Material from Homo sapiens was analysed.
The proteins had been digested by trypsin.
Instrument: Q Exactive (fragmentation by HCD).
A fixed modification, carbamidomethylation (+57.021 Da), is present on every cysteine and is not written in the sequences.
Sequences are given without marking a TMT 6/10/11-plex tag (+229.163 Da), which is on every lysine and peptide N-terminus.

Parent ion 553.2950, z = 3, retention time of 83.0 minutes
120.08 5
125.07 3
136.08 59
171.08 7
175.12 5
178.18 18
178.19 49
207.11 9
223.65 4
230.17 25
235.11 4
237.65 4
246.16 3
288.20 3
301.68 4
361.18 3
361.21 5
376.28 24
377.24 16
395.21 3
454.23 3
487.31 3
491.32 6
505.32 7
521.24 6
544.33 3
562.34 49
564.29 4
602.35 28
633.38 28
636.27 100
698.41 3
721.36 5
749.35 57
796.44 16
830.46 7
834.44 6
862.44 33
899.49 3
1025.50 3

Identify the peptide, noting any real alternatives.
1. MCDIIYAGEK (confidence 0.99)

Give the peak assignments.
376.28	y1
505.32	y2
562.34	y3
633.38	y4
796.44	y5
361.21	b1
521.24	b2
636.27	b3
749.35	b4
862.44	b5
1025.50	b6
487.31	y2-H2O
544.33	y3-H2O
721.36	a4
834.44	a5
207.11	int YA-CO
235.11	int YA
136.08	Y immonium
230.17	intact tag

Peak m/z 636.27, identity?
The ion at m/z 636.27 is b3, corresponding to the first 3 residues (MCD), charge 1+.

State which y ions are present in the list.
y1, y2, y3, y4 and y5.